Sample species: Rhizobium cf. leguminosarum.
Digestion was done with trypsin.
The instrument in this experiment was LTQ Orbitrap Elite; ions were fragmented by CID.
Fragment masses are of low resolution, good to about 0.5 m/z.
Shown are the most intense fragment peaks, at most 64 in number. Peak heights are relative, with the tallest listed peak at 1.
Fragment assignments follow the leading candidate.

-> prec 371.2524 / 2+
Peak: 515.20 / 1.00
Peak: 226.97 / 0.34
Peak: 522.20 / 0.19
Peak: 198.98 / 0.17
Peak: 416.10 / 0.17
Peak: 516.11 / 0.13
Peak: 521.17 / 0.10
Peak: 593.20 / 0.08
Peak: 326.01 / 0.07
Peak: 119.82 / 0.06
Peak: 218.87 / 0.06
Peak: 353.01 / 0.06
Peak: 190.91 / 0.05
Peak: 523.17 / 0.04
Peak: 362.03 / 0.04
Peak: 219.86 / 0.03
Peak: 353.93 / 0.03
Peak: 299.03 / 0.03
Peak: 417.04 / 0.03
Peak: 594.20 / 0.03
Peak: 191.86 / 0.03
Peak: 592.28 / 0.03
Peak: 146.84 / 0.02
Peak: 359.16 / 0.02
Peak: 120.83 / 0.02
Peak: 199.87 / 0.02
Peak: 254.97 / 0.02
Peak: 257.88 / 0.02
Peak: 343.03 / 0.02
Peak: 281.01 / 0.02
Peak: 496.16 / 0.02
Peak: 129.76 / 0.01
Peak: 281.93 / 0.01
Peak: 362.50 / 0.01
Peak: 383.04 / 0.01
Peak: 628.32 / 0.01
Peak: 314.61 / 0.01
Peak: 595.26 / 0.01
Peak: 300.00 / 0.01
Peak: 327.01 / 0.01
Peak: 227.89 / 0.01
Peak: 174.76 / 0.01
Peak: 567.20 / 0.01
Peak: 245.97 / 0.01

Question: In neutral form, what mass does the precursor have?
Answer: Mass (neutral) 740.490 Da, computed as (m/z − 1.00728) × 2.

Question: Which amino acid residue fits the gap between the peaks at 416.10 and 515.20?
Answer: The spacing of 99.10 matches valine (V), whose residue mass is 99.07.

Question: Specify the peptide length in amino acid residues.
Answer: The peptide is 7 residues long.

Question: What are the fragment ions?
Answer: {"198.98": "a2+", "226.97": "b2+", "326.01": "b3+", "359.16": "y3+", "416.10": "y4+", "417.04": "y4+ M+1", "515.20": "y5+", "516.11": "y5+ M+1"}

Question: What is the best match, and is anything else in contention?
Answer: LLVGLAR [99%]

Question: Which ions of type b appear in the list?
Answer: b2 and b3.

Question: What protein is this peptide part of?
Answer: Oxidoreductase (A4A59_20260, A0A154IHP8, Rhizobium leguminosarum), residues 196 to 202 (not unique: other genes encoding it, 16).

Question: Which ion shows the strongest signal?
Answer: The m/z 515.20 peak is y5+, meaning the last 5 residues (VGLAR), charge 1+.

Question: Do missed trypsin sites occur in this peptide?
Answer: Zero missed sites.